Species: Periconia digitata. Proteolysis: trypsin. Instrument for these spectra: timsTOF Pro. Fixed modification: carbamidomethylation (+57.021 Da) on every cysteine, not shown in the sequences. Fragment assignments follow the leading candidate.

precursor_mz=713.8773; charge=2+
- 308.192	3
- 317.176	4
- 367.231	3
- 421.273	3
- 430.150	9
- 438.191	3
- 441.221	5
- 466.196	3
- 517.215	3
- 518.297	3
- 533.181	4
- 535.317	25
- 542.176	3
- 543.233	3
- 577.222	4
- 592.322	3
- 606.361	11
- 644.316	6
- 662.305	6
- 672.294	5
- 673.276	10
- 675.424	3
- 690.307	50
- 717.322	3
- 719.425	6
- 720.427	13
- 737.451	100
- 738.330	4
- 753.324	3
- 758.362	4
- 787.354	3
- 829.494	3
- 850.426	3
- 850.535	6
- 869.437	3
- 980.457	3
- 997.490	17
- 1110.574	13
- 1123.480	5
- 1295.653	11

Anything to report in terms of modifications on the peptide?
No, none.

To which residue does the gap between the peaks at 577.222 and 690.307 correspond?
The gap equals 113.085 and corresponds to leucine or isoleucine (L/I), which has a residue mass of 113.084.

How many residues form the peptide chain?
13 residues long.

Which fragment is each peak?
308.19 = internal LPP, 317.18 = y3+, 430.15 = internal DGEQ, 535.32 = internal PPILN, 577.22 = b5+, 662.31 = a6+, 672.29 = b6-H2O+, 673.28 = b6-NH3+, 690.31 = b6+, 720.43 = y7-NH3+, 737.45 = y7+, 787.35 = b7+, 850.54 = y8+, 980.46 = b9-NH3+, 997.49 = b9+, 1110.57 = b10+, 1295.65 = b12+

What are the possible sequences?
FDGEQLPPILNAL
Estimated confidence: 99%
Other contenders: n/a

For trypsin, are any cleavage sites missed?
None present.

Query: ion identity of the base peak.
What appears at m/z 737.451 is y7+, namely the last 7 residues (PPILNAL), charge 1+.

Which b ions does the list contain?
b5, b6, b7, b9, b10 and b12.

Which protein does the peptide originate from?
ATP synthase subunit beta (PDIGIT_LOCUS4140, A0A9W4U8R2), residues 61 to 73.